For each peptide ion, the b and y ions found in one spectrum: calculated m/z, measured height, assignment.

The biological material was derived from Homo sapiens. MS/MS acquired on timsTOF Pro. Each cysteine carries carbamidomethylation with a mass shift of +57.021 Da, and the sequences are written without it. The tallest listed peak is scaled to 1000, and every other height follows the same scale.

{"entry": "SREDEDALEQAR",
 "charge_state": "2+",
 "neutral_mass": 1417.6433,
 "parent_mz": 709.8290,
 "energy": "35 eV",
 "x": [246.156, 373.183, 374.215, 488.210, 503.257, 616.341, 617.253, 687.378, 732.279, 802.405, 803.317, 916.401, 931.448, 1045.443, 1046.475, 1175.517],
 "RelativeIntensity": [1000, 569, 500, 735, 431, 245, 98, 676, 657, 539, 343, 412, 735, 137, 108, 422],
 "annotation": ["y2+", "b3+", "y3+", "b4+", "y4+", "y5+", "b5+", "y6+", "b6+", "y7+", "b7+", "b8+", "y8+", "b9+", "y9+", "y10+"]}

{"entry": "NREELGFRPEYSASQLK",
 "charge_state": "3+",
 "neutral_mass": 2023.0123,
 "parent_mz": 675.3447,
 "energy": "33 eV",
 "x": [260.197, 350.175, 388.255, 400.194, 423.709, 475.287, 501.759, 511.761, 529.237, 546.325, 589.812, 614.807, 633.357, 642.321, 663.346, 691.857, 696.339, 699.342, 739.855, 748.399, 775.373, 796.420, 812.920, 818.889, 846.410, 877.441, 882.919, 925.463, 939.461, 1002.512, 1022.515],
 "RelativeIntensity": [142, 134, 170, 142, 142, 176, 223, 178, 292, 86, 139, 409, 214, 123, 150, 192, 176, 125, 209, 240, 485, 170, 59, 889, 70, 176, 1000, 437, 356, 81, 206],
 "annotation": ["y2+", "b6++", "y3+", "b3+", "b7++", "y4+", "b8++", "y9++", "b4+", "y5+", "y10++", "b10++", "y6+", "b5+", "y11++", "y12++", "b11++", "b6+", "b12++", "y13++", "b13++", "y7+", "y14++", "b14++", "b7+", "y15++", "b15++", "y8+", "b16++", "b8+", "y9+"]}

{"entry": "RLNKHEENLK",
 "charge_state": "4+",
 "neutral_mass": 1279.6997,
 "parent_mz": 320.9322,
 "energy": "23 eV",
 "x": [260.197, 270.192, 374.240, 384.235, 454.241, 511.262, 512.330, 632.325, 649.389, 769.384, 778.432],
 "RelativeIntensity": [333, 1000, 319, 625, 806, 653, 486, 875, 333, 667, 486],
 "annotation": ["y2+", "b2+", "y3+", "b3+", "b7++", "b8++", "b4+", "y5+", "b5+", "y6+", "b6+"]}

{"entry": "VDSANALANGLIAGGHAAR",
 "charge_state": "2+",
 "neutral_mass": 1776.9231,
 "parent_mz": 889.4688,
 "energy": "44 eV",
 "x": [215.103, 246.156, 302.135, 317.193, 373.172, 454.252, 487.215, 511.274, 558.252, 568.295, 639.332, 671.336, 742.373, 752.416, 865.500, 913.437, 922.522, 1036.565, 1107.602, 1220.686, 1291.723, 1405.766, 1461.745],
 "RelativeIntensity": [406, 490, 434, 660, 481, 94, 594, 566, 698, 443, 1000, 528, 472, 472, 528, 226, 302, 425, 679, 198, 245, 104, 189],
 "annotation": ["b2+", "y2+", "b3+", "y3+", "b4+", "y4+", "b5+", "y5+", "b6+", "y6+", "y7+", "b7+", "b8+", "y8+", "y9+", "b10+", "y10+", "y11+", "y12+", "y13+", "y14+", "y15+", "b16+"]}

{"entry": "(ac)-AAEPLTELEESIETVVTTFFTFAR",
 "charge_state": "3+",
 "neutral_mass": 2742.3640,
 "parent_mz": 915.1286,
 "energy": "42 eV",
 "x": [185.092, 246.156, 314.135, 393.224, 411.187, 494.272, 524.271, 594.824, 625.319, 641.341, 709.869, 754.362, 766.411, 788.409, 867.446, 874.449, 889.457, 990.504, 995.512, 1089.573, 1188.641, 1212.563, 1215.626, 1280.147, 1289.689, 1418.731, 1618.848],
 "RelativeIntensity": [428, 284, 798, 433, 284, 601, 255, 207, 481, 548, 106, 159, 289, 1000, 168, 192, 543, 808, 130, 428, 144, 111, 336, 308, 101, 135, 101],
 "annotation": ["b2+", "y2+", "b3+", "y3+", "b4+", "y4+", "b5+", "y10++", "b6+", "y5+", "y12++", "b7+", "y13++", "y6+", "b8+", "y15++", "y7+", "y8+", "y17++", "y9+", "y10+", "b11+", "y21++", "y22++", "y11+", "y12+", "y14+"]}

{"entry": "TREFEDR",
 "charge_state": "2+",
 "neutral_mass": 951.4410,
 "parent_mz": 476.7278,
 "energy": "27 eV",
 "x": [290.146, 387.199, 419.188, 534.267, 566.257, 663.310, 695.299, 778.337],
 "RelativeIntensity": [1000, 519, 937, 772, 430, 291, 583, 291],
 "annotation": ["y2+", "b3+", "y3+", "b4+", "y4+", "b5+", "y5+", "b6+"]}

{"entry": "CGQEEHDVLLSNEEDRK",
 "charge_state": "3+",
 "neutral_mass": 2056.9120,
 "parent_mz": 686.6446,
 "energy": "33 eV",
 "x": [303.214, 346.118, 371.135, 395.688, 418.241, 428.648, 439.204, 475.161, 478.182, 495.746, 534.724, 547.283, 552.288, 591.266, 601.822, 604.203, 634.782, 659.336, 676.326, 691.804, 727.865, 741.262, 756.325, 790.369, 792.387, 856.289, 856.908, 877.401, 878.360, 920.937, 949.448, 955.357, 956.411, 990.485, 1068.442, 1103.569, 1181.526, 1202.638, 1317.664, 1382.600],
 "RelativeIntensity": [254, 183, 163, 148, 243, 468, 385, 65, 527, 240, 654, 337, 175, 189, 183, 263, 74, 169, 189, 71, 154, 118, 30, 302, 163, 370, 405, 1000, 30, 71, 417, 423, 154, 210, 293, 186, 33, 35, 74, 98],
 "annotation": ["y2+", "b3+", "b6++", "y6++", "y3+", "b7++", "y7++", "b4+", "b8++", "y8++", "b9++", "y4+", "y9++", "b10++", "y10++", "b5+", "b11++", "y11++", "y5+", "b12++", "y12++", "b6+", "b13++", "y6+", "y13++", "b7+", "y14++", "y7+", "b15++", "y15++", "y16++", "b8+", "b16++", "y8+", "b9+", "y9+", "b10+", "y10+", "y11+", "b12+"]}

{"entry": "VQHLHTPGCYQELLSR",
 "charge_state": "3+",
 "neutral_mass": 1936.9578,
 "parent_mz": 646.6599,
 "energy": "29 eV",
 "x": [228.134, 308.172, 373.214, 375.235, 435.733, 488.319, 515.748, 563.271, 597.280, 611.798, 615.336, 617.362, 661.309, 716.384, 725.830, 730.851, 745.420, 855.923],
 "RelativeIntensity": [250, 554, 598, 109, 587, 522, 685, 446, 315, 141, 576, 576, 228, 293, 761, 1000, 478, 261],
 "annotation": ["b2+", "b5++", "y6++", "y3+", "b8++", "y4+", "b9++", "y9++", "b10++", "y10++", "b5+", "y5+", "b11++", "b6+", "b12++", "y12++", "y6+", "y14++"]}

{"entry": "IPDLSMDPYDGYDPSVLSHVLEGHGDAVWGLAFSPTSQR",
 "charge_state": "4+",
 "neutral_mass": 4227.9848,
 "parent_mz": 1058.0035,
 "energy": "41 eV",
 "x": [326.171, 390.210, 411.709, 439.255, 491.257, 588.310, 625.320, 657.328, 674.854, 675.342, 772.355, 796.397, 822.410, 893.437, 893.448, 1006.532, 1032.471, 1051.972, 1063.553, 1101.507, 1147.498, 1232.622, 1249.632, 1251.081, 1348.701, 1374.199, 1431.712, 1482.609, 1490.687],
 "RelativeIntensity": [426, 293, 627, 653, 493, 347, 720, 560, 747, 453, 440, 906, 493, 546, 680, 347, 733, 720, 1000, 467, 133, 573, 493, 133, 320, 280, 787, 320, 147],
 "annotation": ["b3+", "y3+", "y7++", "b4+", "y4+", "y5+", "y11++", "b6+", "y12++", "y6+", "b7+", "y15++", "y7+", "y17++", "y8+", "y9+", "b9+", "b19++", "y10+", "b20++", "b10+", "y23++", "y11+", "b23++", "y12+", "y26++", "y27++", "b13+", "b28++"]}

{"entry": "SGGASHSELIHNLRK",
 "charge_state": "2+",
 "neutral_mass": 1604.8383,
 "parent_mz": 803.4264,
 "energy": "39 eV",
 "x": [360.151, 416.298, 497.210, 530.341, 584.242, 667.400, 713.285, 780.484, 826.369, 893.568, 939.453, 1022.611, 1076.512, 1109.643, 1333.734],
 "RelativeIntensity": [436, 479, 615, 256, 376, 1000, 367, 727, 419, 85, 607, 265, 333, 410, 214],
 "annotation": ["b5+", "y3+", "b6+", "y4+", "b7+", "y5+", "b8+", "y6+", "b9+", "y7+", "b10+", "y8+", "b11+", "y9+", "y11+"]}

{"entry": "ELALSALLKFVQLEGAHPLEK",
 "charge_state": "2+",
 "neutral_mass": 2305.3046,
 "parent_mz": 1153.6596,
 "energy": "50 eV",
 "x": [243.134, 314.171, 427.255, 514.287, 623.351, 694.388],
 "RelativeIntensity": [1000, 806, 292, 694, 694, 431],
 "annotation": ["b2+", "b3+", "b4+", "b5+", "y5+", "y6+"]}

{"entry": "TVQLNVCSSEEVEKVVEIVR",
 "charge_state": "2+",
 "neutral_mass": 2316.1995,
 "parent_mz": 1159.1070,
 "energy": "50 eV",
 "x": [329.182, 387.271, 442.266, 516.314, 556.309, 615.382, 655.377, 714.451, 815.408, 842.546, 971.588, 989.472, 1070.657, 1199.699, 1346.626, 1502.806],
 "RelativeIntensity": [1000, 350, 825, 550, 975, 562, 900, 513, 663, 488, 312, 125, 788, 125, 612, 125],
 "annotation": ["b3+", "y3+", "b4+", "y4+", "b5+", "y5+", "b6+", "y6+", "b7+", "y7+", "y8+", "b9+", "y9+", "y10+", "b12+", "y13+"]}